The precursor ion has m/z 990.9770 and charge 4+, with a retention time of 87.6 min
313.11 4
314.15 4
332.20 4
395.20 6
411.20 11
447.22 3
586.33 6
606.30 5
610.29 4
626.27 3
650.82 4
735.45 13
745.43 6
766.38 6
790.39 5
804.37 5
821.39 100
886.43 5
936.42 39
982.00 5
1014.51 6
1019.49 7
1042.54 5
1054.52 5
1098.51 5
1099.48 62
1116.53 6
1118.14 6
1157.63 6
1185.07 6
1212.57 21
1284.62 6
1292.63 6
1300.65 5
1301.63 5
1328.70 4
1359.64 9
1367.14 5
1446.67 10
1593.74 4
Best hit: FIADGGPEVETIALQNNRENQAFSFLYDPNSQGYR
Confidence: strong, 90%
PTMs: none
Calculated monoisotopic mass: 3959.8715 Da
Precursor mass error: +1.9 ppm
Share of listed intensity explained: 75%
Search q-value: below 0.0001
Species: Mus musculus
Residues the ladder does not order: F1-A3, G5-V9, E10-T11, I12-A13, L14-A22, P29-N30, S31-Q32, G33-R35
What each peak is: 395.20 [y3 +GYR], 610.29 [y5 +SQ], 821.39 [y7 +PN], 411.20 [y7^2], 936.42 [y8 +D], 1099.48 [y9 +Y], 1212.57 [y10 +L], 1359.64 [y11 +F], 1446.67 [y12 +S], 1593.74 [y13 +F], 332.20 [b3 +FIA], 447.22 [b4 +D], 886.43 [b9], 1116.53 [b11 +ET], 1300.65 [b13 +IA], 1301.63 [b24^2], 804.37 [y7-NH3], 1098.51 [b11-H2O], 1019.49 [b19-NH3^2], 1292.63 [b24-H2O^2], 314.15 [int. NQA]

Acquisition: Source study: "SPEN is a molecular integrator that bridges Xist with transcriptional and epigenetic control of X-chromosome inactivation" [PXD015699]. The sample was taken from Mus musculus. Sample conditions: material: nuclear extract; extract: GFP-trap immunoprecipitate. The peptides result from digestion with trypsin. The mass spectrometer used was Q Exactive HF-X, with HCD as the fragmentation method.